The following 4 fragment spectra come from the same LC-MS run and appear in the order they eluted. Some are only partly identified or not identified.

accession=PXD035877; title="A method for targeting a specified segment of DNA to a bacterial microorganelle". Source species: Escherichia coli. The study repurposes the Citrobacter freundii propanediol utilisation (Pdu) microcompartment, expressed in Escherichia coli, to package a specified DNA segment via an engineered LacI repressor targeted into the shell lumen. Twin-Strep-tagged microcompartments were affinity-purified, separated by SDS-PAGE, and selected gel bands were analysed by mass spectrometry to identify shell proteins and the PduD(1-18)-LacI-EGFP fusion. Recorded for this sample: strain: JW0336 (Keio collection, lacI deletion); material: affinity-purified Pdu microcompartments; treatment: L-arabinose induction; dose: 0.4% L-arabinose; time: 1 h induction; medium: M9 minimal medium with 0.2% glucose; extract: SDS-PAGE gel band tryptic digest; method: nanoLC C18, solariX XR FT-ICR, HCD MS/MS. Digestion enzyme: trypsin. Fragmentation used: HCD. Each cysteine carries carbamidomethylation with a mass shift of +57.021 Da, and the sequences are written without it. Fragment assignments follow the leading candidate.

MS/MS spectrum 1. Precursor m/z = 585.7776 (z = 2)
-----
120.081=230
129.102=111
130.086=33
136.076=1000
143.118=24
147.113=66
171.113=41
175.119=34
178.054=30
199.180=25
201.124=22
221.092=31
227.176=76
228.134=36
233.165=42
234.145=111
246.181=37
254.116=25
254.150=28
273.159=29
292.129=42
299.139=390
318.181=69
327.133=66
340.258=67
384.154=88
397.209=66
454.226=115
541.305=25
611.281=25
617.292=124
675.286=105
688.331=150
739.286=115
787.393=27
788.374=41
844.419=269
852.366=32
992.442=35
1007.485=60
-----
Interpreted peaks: y1 +K 147.11, y2 +S 234.15, y3 +Y 397.21, y4 +G 454.23, y5 +Y 617.29, y6 +A 688.33, y7 +V 787.39, y8 +G 844.42, y9 +Y 1007.49, b2 +YY 327.13, b3 +G 384.15, y1-18 129.10, y1-17 130.09, a2 299.14, int. VA-28 143.12, int. VA 171.11, int. YG 221.09, int. GVA 228.13, int. AYG 292.13, Y immonium 136.08
Assignment: YYGVAYGYSK
Confidence in the match: very strong
Also possible: none found
Modified residues: none; Chemical formula: C57H75N11O16; Theoretical neutral mass: 1169.5393 Da; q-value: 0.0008; Species: Escherichia coli; Observed mass: 1169.541 Da

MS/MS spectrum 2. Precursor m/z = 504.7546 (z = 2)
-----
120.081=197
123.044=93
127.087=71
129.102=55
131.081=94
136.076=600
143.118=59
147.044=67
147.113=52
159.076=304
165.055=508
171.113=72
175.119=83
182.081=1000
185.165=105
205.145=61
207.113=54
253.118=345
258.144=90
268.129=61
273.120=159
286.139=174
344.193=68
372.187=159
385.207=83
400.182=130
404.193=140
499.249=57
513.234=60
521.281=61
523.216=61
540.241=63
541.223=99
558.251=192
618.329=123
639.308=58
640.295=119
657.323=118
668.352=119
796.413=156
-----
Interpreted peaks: none
Assignment: no peptide assigned
Observed mass: 1007.495 Da

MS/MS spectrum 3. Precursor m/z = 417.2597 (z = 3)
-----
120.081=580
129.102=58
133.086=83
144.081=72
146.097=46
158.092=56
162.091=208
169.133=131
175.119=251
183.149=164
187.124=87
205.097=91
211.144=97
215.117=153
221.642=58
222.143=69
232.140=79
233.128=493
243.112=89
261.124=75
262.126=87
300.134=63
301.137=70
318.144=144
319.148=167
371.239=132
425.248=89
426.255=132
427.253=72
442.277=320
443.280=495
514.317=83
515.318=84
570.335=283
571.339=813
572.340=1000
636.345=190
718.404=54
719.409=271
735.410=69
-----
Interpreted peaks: none
Assignment: no reliable match
Observed mass: 1248.757 Da

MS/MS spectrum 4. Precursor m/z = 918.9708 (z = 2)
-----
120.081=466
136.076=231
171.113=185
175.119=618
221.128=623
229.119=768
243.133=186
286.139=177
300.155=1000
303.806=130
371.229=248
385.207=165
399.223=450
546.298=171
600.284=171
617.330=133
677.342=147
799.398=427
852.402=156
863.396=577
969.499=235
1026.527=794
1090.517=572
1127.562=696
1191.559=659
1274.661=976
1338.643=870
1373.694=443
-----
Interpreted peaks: none
Assignment: no confident match
Observed mass: 1835.927 Da